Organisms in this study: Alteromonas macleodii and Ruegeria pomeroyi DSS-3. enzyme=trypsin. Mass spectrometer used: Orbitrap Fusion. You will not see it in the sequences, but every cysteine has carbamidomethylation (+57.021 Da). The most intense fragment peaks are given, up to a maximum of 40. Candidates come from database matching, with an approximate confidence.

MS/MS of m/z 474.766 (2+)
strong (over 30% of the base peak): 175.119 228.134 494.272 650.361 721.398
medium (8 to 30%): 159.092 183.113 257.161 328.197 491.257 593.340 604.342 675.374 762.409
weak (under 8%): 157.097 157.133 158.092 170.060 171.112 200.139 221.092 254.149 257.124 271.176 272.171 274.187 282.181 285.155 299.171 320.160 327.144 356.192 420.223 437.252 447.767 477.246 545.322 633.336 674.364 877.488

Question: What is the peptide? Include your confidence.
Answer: AGVAGVGYVR
Estimated confidence: secure
Could also be: none found

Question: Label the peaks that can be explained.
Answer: 175.12 -> y1, 274.19 -> y2, 437.25 -> y3, 494.27 -> y4, 593.34 -> y5, 650.36 -> y6, 721.40 -> y7, 877.49 -> y9, 228.13 -> b3, 299.17 -> b4, 356.19 -> b5, 158.09 -> y1-NH3, 257.16 -> y2-NH3, 420.22 -> y3-NH3, 477.25 -> y4-NH3, 633.34 -> y6-NH3, 200.14 -> a3, 271.18 -> a4, 328.20 -> a5, 157.10 -> int. GV, 171.11 -> int. VA, 221.09 -> int. GY, 285.16 -> int. GVAG, 320.16 -> int. VGY

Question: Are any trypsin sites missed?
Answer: No missed sites.